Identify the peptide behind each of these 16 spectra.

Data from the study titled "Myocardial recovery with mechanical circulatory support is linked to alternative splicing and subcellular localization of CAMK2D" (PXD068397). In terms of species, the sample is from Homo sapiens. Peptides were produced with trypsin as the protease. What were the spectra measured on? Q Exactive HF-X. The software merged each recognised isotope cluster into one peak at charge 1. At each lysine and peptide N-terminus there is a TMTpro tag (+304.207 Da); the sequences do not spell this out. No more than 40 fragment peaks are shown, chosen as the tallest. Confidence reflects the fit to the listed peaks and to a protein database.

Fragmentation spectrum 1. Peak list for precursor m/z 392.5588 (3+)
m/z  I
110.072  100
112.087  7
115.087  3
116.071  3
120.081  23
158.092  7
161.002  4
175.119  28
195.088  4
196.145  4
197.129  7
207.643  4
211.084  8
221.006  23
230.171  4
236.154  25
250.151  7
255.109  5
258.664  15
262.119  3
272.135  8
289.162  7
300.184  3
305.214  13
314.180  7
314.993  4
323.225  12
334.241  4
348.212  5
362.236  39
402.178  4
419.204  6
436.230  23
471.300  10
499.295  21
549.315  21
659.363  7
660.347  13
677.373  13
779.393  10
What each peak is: y(1) +R (175.12), y(2) +N (289.16), y(3) +F (436.23), y(4) +I (549.32), y(5) +Q (677.37), b(1) +G (362.24), b(2) +H (499.30), b(2) 2+ (250.15), b(3) 2+ +Q (314.18), y(1)-NH3 (158.09), y(2)-NH3 (272.14), y(3)-NH3 (419.20), y(5)-NH3 (660.35), a(1) (334.24), a(2) (471.30), internal FN (262.12), immonium H (110.07), immonium R-NH3 (112.09), immonium F (120.08), cleaved tag (305.21)
Putative peptide: GHQIFNR (almost certain)
Molecular formula: C46[13C]7H83N15[15N]2O13
Calculated monoisotopic mass: 1174.6532 Da
Explained intensity: 70%
From protein: Isoform 3 of LIM and calponin homology domains-containing protein 1 (LIMCH1, Q9UPQ0-3)

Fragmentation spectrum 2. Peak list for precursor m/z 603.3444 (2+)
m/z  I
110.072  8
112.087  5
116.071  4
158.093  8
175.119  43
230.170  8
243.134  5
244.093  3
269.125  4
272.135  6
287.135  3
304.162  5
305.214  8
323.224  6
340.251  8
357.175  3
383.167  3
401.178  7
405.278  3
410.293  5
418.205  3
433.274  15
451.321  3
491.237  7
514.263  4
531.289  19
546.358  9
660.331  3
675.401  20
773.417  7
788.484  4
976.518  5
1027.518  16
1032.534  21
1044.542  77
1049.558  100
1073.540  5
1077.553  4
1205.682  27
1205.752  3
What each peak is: y(1) +R (175.12), y(2) +E (304.16), y(3) +N (418.21), y(4) +L (531.29), y(5) +E (660.33), y(6) +L (773.42), b(1) +Q (433.27), b(2) +L (546.36), b(3) +E (675.40), b(4) +L (788.48), y(1)-NH3 (158.09), y(2)-NH3 (287.14), y(3)-NH3 (401.18), y(4)-NH3 (514.26), a(1) (405.28), precursor (1205.68), internal ELN (357.18), immonium R-NH3 (112.09), cleaved tag (305.21)
Putative peptide: QLELNER (almost certain)
Molecular formula: C45[13C]7H89N13[15N]2O17
Calculated monoisotopic mass: 1204.6736 Da
Explained intensity: 40%
From protein: Vascular endothelial growth factor A, long form (VEGFA, P15692)

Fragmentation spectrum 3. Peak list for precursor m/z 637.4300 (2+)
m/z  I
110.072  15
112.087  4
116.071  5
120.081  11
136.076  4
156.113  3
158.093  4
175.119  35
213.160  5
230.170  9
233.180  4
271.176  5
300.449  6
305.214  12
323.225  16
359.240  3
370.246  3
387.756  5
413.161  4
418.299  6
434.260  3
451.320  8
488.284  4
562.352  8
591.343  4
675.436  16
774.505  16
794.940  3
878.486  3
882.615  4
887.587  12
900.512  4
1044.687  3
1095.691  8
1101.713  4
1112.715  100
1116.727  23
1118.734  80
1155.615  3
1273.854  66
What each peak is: y(1) +R (175.12), y(8) (882.62), b(3) +SGL (562.35), b(4) +L (675.44), b(5) +V (774.51), b(6) +L (887.59), y(1)-NH3 (158.09), y(2)-NH3 (271.18), y(3)-NH3 (370.25), precursor (1273.85), immonium R-NH3 (112.09), cleaved tag (305.21)
Putative peptide: SGLLVLVIR (almost certain)
Molecular formula: C53[13C]7H109N13[15N]2O14
Calculated monoisotopic mass: 1272.8454 Da
Explained intensity: 35%
From protein: Obscurin (OBSCN, Q5VST9)

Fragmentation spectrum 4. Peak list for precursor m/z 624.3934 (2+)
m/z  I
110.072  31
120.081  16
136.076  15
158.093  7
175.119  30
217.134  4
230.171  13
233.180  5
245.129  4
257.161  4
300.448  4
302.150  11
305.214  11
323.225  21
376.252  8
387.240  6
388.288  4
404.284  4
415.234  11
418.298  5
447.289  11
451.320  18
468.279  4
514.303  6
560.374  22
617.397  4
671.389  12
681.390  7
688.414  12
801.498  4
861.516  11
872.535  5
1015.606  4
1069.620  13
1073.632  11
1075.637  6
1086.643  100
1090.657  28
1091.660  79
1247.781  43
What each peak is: y(1) +R (175.12), y(6) (688.41), y(7) +L (801.50), y(8) +A (872.54), b(1) +A (376.25), b(2) +A (447.29), b(3) +L (560.37), b(6) +PFG (861.52), y(1)-NH3 (158.09), y(2)-NH3 (257.16), y(6)-NH3 (671.39), precursor (1247.78), internal PFG (302.15), internal LPFG (415.23), internal PFGLV (514.30), immonium F (120.08), cleaved tag (305.21)
Putative peptide: AALPFGLVR (almost certain)
Molecular formula: C53[13C]7H99N13[15N]2O13
Calculated monoisotopic mass: 1246.7722 Da
Explained intensity: 37%
From protein: Adhesion G protein-coupled receptor L2 (ADGRL2, O95490)

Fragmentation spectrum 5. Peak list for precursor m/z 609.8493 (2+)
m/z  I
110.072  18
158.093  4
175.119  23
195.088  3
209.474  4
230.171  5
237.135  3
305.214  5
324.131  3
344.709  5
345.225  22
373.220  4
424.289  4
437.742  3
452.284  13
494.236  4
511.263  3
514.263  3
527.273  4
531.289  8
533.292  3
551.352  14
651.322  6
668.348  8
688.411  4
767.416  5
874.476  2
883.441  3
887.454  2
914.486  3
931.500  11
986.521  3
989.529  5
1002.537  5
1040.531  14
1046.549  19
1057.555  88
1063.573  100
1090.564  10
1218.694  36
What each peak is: y(1) +R (175.12), y(3) +GL (345.23), y(5) +GE (531.29), y(6) +H (668.35), y(7) +V (767.42), b(1) +F (452.28), b(2) +V (551.35), b(3) +H (688.41), b(4) 2+ +G (373.22), b(5) +E (874.48), b(5) 2+ (437.74), b(6) +G (931.50), y(1)-NH3 (158.09), y(5)-NH3 (514.26), y(6)-NH3 (651.32), a(1) (424.29), precursor (1218.69), internal HGE (324.13), immonium H (110.07), cleaved tag (305.21)
Putative peptide: FVHGEGLR (almost certain)
Molecular formula: C49[13C]7H88N14[15N]2O14
Calculated monoisotopic mass: 1217.6841 Da
Explained intensity: 41%
From protein: Translocator protein (TSPO, P30536)

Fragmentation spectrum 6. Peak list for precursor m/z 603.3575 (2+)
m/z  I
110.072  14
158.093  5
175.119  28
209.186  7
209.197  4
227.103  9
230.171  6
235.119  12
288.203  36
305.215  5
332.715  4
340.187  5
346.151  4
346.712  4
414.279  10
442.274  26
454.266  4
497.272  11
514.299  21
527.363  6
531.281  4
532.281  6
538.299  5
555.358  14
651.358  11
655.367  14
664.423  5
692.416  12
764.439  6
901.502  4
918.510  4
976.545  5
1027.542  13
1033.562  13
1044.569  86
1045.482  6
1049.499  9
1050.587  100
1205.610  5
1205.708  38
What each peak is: y(1) +R (175.12), y(2) +L (288.20), y(4) +PE (514.30), y(5) +H (651.36), y(6) +I (764.44), b(1) +H (442.27), b(2) +I (555.36), b(3) +H (692.42), b(5) +PE (918.51), y(1)-NH3 (158.09), y(4)-NH3 (497.27), a(1) (414.28), a(2) (527.36), a(3) (664.42), precursor (1205.71), internal PEL (340.19), immonium H (110.07), cleaved tag (305.22)
Putative peptide: HIHPELR (almost certain)
Molecular formula: C48[13C]7H89N15[15N]2O13
Calculated monoisotopic mass: 1204.7001 Da
Explained intensity: 44%

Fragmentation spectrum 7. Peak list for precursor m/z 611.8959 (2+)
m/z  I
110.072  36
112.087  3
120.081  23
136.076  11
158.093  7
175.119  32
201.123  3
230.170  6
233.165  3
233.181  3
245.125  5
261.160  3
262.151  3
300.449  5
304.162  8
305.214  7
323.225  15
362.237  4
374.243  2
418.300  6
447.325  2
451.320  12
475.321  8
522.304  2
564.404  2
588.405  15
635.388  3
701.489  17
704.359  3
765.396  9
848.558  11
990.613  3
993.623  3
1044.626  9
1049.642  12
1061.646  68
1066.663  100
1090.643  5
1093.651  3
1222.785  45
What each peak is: y(1) +R (175.12), y(2) +S (262.15), y(4) +FI (522.30), y(5) +L (635.39), b(1) +G (362.24), b(2) +I (475.32), b(3) +I (588.41), b(4) +L (701.49), b(5) +F (848.56), y(1)-NH3 (158.09), y(2)-NH3 (245.13), a(2) (447.33), precursor (1222.79), internal ILF (374.24), immonium R-NH3 (112.09), immonium F (120.08), cleaved tag (305.21)
Putative peptide: GIILFISR (almost certain)
Molecular formula: C52[13C]7H100N12[15N]2O13
Calculated monoisotopic mass: 1221.7770 Da
Explained intensity: 37%
From protein: Small ribosomal subunit protein uS2m (MRPS2, Q9Y399)

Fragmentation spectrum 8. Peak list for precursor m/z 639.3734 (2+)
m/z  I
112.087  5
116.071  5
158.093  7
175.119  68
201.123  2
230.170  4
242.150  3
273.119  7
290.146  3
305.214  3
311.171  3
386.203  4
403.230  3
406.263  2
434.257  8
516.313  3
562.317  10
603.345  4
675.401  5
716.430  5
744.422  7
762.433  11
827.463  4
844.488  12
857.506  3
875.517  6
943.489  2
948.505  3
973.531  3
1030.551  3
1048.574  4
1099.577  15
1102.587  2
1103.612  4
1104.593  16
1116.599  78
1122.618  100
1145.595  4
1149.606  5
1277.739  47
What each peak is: y(1) +R (175.12), y(2) +D (290.15), y(3) +L (403.23), y(4) +L (516.31), y(5) +S (603.35), y(6) +L (716.43), y(7) +Q (844.49), b(1) +E (434.26), b(2) +Q (562.32), b(3) +L (675.40), b(4) +S (762.43), b(5) +L (875.52), y(1)-NH3 (158.09), y(2)-NH3 (273.12), y(3)-NH3 (386.20), y(7)-NH3 (827.46), b(4)-H2O (744.42), b(5)-H2O (857.51), a(1) (406.26), precursor (1277.74), immonium R-NH3 (112.09), cleaved tag (305.21)
Putative peptide: EQLSLLDR (almost certain)
Molecular formula: C49[13C]7H97N13[15N]2O18
Calculated monoisotopic mass: 1276.7312 Da
Explained intensity: 47%
From protein: Alpha-1-antichymotrypsin (SERPINA3, P01011)

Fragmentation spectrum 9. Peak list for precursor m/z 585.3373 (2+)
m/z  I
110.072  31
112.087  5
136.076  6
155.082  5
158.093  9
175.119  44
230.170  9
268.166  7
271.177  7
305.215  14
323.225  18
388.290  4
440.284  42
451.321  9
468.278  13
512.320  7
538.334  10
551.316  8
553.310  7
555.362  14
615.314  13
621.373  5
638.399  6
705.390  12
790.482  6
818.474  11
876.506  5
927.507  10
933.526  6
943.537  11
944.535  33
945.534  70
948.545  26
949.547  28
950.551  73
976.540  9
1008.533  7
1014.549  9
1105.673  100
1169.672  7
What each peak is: y(1) +R (175.12), y(5) (555.36), b(1) +Y (468.28), b(2) +M[+15.9949] (615.31), y(1)-NH3 (158.09), y(2)-NH3 (271.18), y(5)-NH3 (538.33), y(6)-CH4SO (638.40), b(2)-CH4SO (551.32), b(4)-CH4SO (705.39), b(5)-CH4SO (818.47), a(1) (440.28), precursor (1169.67), internal PGL (268.17), immonium R-NH3 (112.09), immonium Y (136.08), cleaved tag (305.22)
Putative peptide: YM[+15.9949]PGLLR (highly likely)
Molecular formula: C47[13C]7H89N11[15N]2O13S
Calculated monoisotopic mass: 1168.6599 Da
Explained intensity: 32%
From protein: Ryanodine receptor 2 (RYR2, Q92736)

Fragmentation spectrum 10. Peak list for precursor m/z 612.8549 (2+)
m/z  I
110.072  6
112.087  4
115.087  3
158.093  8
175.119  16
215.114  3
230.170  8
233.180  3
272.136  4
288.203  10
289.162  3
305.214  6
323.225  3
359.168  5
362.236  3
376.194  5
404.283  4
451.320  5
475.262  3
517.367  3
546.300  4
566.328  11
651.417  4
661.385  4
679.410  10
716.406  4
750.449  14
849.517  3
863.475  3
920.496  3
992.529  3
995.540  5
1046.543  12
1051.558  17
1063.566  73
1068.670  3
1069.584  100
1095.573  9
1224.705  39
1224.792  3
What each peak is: y(1) +R (175.12), y(3) +GG (289.16), y(4) +S (376.19), y(5) +V (475.26), y(6) +A (546.30), y(8) +GI (716.41), y(9) +F (863.48), b(1) +G (362.24), b(3) +FG (566.33), b(4) +I (679.41), b(5) +A (750.45), b(6) +V (849.52), y(1)-NH3 (158.09), y(2)-NH3 (215.11), y(3)-NH3 (272.14), y(4)-NH3 (359.17), a(4) (651.42), precursor (1224.71), immonium R-NH3 (112.09), cleaved tag (305.21)
Putative peptide: GFGIAVSGGR (almost certain)
Molecular formula: C48[13C]7H90N14[15N]2O15
Calculated monoisotopic mass: 1223.6947 Da
Explained intensity: 36%
From protein: Tight junction protein 2 (TJP2, Q9UDY2)

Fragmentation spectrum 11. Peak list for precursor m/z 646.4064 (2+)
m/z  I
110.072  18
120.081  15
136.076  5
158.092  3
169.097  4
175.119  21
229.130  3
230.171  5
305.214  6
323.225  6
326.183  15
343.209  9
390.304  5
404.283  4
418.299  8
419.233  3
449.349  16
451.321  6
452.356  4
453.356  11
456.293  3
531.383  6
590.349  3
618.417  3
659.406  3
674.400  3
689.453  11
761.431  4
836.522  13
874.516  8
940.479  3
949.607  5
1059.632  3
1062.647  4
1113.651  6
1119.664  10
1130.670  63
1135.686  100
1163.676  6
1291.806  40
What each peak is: y(1) +R (175.12), y(3) +PA (343.21), y(4) +L (456.29), y(6) +AF (674.40), y(7) +S (761.43), y(8) +L (874.52), b(1) +L (418.30), b(2) +L (531.38), b(3) +S (618.42), b(4) +A (689.45), b(5) +F (836.52), b(6) +L (949.61), y(1)-NH3 (158.09), y(2)-NH3 (229.13), y(3)-NH3 (326.18), a(1) (390.30), precursor (1291.81), internal LSAF (419.23), immonium F (120.08), cleaved tag (305.21)
Putative peptide: LLSAFLPAR (almost certain)
Molecular formula: C55[13C]7H103N13[15N]2O14
Calculated monoisotopic mass: 1290.7984 Da
Explained intensity: 39%
From protein: 1-acyl-sn-glycerol-3-phosphate acyltransferase epsilon (AGPAT5, Q9NUQ2)

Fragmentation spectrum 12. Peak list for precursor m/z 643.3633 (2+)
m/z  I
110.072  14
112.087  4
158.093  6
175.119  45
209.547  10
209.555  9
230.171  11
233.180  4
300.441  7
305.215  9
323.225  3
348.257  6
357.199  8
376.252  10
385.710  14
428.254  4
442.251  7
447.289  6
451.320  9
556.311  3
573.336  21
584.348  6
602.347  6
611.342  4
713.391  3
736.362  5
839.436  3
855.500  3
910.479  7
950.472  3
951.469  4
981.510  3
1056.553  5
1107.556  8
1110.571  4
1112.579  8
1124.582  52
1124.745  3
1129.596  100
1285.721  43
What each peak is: y(1) +R (175.12), y(5) (573.34), y(7) +HE (839.44), y(8) +A (910.48), b(1) +A (376.25), b(2) +A (447.29), b(3) +H (584.35), b(4) +E (713.39), b(4) 2+ (357.20), b(5) 2+ +G (385.71), b(6) 2+ +L (442.25), b(8) 2+ +ID (556.31), y(1)-NH3 (158.09), a(1) (348.26), precursor (1285.72), immonium H (110.07), immonium R-NH3 (112.09), cleaved tag (305.22)
Putative peptide: AAHEGLIDR (almost certain)
Molecular formula: C49[13C]7H93N15[15N]2O17
Calculated monoisotopic mass: 1284.7111 Da
Explained intensity: 45%
From protein: Dystonin (DST, Q03001)

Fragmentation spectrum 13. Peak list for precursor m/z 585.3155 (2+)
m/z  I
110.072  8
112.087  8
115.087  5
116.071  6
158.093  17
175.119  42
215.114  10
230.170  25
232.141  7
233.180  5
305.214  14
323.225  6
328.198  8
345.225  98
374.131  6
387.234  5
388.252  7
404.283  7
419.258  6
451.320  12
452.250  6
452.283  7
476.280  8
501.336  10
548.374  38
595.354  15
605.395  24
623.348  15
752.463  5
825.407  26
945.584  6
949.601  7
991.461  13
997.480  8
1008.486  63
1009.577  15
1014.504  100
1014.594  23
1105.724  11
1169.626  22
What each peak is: y(1) +R (175.12), y(2) +G (232.14), y(3) +L (345.23), b(1) +F (452.28), b(5) (825.41), y(1)-NH3 (158.09), y(2)-NH3 (215.11), y(3)-NH3 (328.20), precursor (1169.63), internal NSGD (374.13), immonium R-NH3 (112.09), cleaved tag (305.21)
Putative peptide: FNSGDLGR (highly likely)
Molecular formula: C44[13C]7H81N13[15N]2O16
Calculated monoisotopic mass: 1168.6161 Da
Explained intensity: 36%
From protein: FH1/FH2 domain-containing protein 3 (FHOD3, Q2V2M9)

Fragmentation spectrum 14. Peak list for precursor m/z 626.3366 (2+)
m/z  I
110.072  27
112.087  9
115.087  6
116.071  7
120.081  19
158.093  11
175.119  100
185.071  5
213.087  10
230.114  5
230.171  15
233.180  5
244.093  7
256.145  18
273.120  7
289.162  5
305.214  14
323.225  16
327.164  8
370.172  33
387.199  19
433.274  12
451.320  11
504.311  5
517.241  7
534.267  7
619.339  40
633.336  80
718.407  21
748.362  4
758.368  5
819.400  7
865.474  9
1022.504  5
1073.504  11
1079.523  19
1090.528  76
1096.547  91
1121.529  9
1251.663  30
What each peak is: y(1) +R (175.12), y(3) +PD (387.20), y(4) +F (534.27), y(5) +V (633.34), y(6) +D (748.36), y(7) +A (819.40), b(1) +Q (433.27), b(2) +A (504.31), b(3) +D (619.34), b(4) +V (718.41), b(5) +F (865.47), y(1)-NH3 (158.09), y(2)-NH3 (273.12), y(3)-NH3 (370.17), y(4)-NH3 (517.24), precursor (1251.66), internal PD (213.09), immonium R-NH3 (112.09), immonium F (120.08), cleaved tag (305.21)
Putative peptide: QADVFPDR (almost certain)
Molecular formula: C49[13C]7H87N13[15N]2O17
Calculated monoisotopic mass: 1250.6580 Da
Explained intensity: 56%
From protein: Methylcrotonoyl-CoA carboxylase beta chain, mitochondrial (MCCC2, Q9HCC0)

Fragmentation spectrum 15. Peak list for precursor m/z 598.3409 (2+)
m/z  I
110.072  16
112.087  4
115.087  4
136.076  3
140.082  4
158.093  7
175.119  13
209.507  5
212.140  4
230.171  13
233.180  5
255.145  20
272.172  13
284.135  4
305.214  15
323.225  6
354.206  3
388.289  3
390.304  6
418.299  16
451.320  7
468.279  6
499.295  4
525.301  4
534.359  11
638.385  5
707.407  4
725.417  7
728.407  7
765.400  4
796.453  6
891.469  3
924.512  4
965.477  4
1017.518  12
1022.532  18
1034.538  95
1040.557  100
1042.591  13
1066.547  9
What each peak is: y(1) +R (175.12), y(2) +P (272.17), y(7) (728.41), b(1) +Y (468.28), b(2) +G (525.30), b(3) +L (638.39), b(4) +S (725.42), b(5) +A (796.45), b(6) +Q (924.51), y(1)-NH3 (158.09), y(2)-NH3 (255.15), b(4)-H2O (707.41), immonium R-NH3 (112.09), immonium Y (136.08), cleaved tag (305.21)
Putative peptide: YGLSAQPR (almost certain)
Molecular formula: C47[13C]7H87N13[15N]2O15
Calculated monoisotopic mass: 1194.6682 Da
Explained intensity: 24%
From protein: Elongator complex protein 3 (ELP3, Q9H9T3)

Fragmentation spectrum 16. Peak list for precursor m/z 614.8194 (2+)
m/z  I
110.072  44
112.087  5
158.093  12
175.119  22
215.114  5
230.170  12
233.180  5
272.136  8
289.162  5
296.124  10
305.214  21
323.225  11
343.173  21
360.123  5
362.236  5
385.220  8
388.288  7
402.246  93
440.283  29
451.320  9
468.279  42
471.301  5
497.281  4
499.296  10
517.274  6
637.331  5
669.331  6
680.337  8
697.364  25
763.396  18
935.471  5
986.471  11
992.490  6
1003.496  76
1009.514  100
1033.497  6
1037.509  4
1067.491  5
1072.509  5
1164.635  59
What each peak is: y(1) +R (175.12), y(3) +GG (289.16), y(4) +L (402.25), y(5) +D (517.27), b(1) +Y (468.28), y(1)-NH3 (158.09), y(2)-NH3 (215.11), y(3)-NH3 (272.14), y(4)-NH3 (385.22), y(7)-CH4SO (697.36), b(4)-CH4SO (763.40), a(1) (440.28), internal PM[+15.9949]D (360.12), immonium R-NH3 (112.09), cleaved tag (305.21)
Putative peptide: YPM[+15.9949]DLGGR (almost certain)
Molecular formula: C47[13C]7H86N12[15N]2O16S
Calculated monoisotopic mass: 1227.6242 Da
Explained intensity: 41%
From protein: Derlin-1 (DERL1, Q9BUN8)